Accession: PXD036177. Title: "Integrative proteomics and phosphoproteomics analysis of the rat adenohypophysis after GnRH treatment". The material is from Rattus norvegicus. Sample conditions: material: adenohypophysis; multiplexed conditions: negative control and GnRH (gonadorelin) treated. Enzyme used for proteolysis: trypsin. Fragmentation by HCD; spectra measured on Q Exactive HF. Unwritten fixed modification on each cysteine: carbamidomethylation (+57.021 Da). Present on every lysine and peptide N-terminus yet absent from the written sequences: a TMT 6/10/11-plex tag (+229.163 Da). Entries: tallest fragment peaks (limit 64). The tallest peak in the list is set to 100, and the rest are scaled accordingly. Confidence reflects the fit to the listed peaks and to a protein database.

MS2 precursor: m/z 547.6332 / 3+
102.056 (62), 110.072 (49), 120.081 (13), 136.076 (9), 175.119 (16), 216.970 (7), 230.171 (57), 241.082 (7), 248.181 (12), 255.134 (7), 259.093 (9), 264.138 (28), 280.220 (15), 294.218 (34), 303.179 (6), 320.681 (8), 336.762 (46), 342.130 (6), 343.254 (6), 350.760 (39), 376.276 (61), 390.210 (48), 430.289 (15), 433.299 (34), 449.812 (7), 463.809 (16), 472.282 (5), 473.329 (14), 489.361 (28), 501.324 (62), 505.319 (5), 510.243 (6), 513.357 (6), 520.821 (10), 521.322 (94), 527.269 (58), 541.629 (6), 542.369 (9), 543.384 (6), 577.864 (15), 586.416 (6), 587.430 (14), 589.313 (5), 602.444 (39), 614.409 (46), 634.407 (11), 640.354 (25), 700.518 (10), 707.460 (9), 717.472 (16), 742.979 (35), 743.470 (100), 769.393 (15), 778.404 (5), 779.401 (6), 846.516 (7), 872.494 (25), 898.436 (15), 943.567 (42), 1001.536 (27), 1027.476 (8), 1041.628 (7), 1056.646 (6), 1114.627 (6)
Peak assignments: 175.119 y1 +R, 303.179 y2 +Q, 390.210 y3 +S, 527.269 y4 +H, 264.138 y4^2, 640.354 y5 +L, 320.681 y5^2, 769.393 y6 +E, 898.436 y7 +E, 1027.476 y8 +E, 343.254 b1 +L, 430.289 b2 +S, 501.324 b3 +A, 614.409 b4 +L, 872.494 b6 +EE, 1001.536 b7 +E, 1114.627 b8 +L, 510.243 y4-17, 255.134 y4-18^2, 473.329 a3, 586.416 a4, 541.629 precursor-18^3, 102.056 imm. E, 110.072 imm. H, 230.171 tag ion
Peptide: LSALEEELHSQR (confident, 99%)
Modifications: only the fixed ones
Chemical formula: C67[13C]4H118N19[15N]O24
Monoisotopic mass: 1639.8732 Da
Precursor mass error: +2.8 ppm
Explained intensity: 44%
Cleavages seen: 11 of 11
Observed mass: 1639.878 Da
Probable second peptide in the scan: KIPEDILK/3 at m/z 548.36, with 376.276 y1, 489.361 y2, 602.444 y3, 700.518 b2, 717.472 y4, 846.516 y5, 943.567 y6, 1056.646 y7